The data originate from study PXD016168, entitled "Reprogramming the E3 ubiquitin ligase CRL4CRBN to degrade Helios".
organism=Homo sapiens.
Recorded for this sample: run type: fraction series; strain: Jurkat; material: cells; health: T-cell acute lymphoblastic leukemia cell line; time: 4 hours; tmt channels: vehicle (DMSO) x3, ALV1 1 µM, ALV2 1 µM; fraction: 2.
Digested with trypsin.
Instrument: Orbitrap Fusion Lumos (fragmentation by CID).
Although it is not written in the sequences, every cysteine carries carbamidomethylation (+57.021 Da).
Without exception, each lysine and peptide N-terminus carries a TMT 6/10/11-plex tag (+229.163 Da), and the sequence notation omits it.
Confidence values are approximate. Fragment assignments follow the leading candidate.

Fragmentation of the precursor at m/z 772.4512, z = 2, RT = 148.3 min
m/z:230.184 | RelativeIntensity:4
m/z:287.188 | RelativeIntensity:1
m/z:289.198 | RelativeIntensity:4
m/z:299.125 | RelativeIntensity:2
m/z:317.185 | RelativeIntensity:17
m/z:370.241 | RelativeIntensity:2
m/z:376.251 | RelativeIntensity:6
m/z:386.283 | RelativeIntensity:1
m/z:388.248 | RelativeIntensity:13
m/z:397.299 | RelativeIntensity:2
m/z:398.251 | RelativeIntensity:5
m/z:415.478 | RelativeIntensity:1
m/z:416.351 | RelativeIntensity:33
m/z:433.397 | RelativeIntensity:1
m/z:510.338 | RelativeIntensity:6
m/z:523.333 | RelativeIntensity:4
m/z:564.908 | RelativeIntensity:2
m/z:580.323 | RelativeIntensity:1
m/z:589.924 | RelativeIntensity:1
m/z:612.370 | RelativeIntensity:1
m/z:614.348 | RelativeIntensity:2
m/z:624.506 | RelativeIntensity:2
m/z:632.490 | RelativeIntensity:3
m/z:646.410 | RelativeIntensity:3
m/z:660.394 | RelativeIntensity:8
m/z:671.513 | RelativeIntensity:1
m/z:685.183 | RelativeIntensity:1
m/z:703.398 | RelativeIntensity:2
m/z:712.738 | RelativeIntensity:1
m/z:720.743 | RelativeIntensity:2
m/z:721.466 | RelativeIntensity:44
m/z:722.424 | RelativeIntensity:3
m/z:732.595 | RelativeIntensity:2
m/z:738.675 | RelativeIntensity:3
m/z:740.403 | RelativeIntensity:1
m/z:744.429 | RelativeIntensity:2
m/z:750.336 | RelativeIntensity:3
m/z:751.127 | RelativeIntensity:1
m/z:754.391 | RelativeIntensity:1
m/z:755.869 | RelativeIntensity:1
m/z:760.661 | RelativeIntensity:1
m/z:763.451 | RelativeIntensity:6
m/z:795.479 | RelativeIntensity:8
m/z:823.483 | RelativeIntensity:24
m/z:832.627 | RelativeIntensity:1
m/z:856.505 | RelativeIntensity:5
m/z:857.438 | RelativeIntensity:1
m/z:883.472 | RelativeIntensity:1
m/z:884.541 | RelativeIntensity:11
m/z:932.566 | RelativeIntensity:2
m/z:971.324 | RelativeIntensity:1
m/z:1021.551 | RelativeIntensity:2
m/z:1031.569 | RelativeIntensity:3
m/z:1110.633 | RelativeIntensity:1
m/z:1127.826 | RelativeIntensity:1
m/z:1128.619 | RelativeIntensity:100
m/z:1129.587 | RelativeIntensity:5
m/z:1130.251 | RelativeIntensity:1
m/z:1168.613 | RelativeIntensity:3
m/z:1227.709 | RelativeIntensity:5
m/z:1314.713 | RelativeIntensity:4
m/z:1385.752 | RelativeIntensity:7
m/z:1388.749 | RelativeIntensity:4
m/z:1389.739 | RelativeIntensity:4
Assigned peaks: 1128.62 = y7, 721.47 = y4, 823.48 = b5, 884.54 = y5, 660.39 = b4, 763.45 = prec-H2O 2+, 398.25 = b2-H2O, 1227.71 = y8, 289.20 = a1, 523.33 = y2, 1031.57 = y6, 1168.61 = b8, 1021.55 = b7, 614.35 = y8 2+, 1110.63 = y7-H2O
Call: SVPFYPTFK - 99%
Formula: C71[13C]8H116N12[15N]2O17
Calculated mass: 1542.8852 Da
Precursor error: +1.7 ppm
Intensity explained: 56%
Cleavages seen: 7 of 8
Protein's organism: Homo sapiens
Precursor neutral mass: 1542.888 Da
Peptide ends: one end was not made by the enzyme
Order not fixed by the main ion series: P6-T7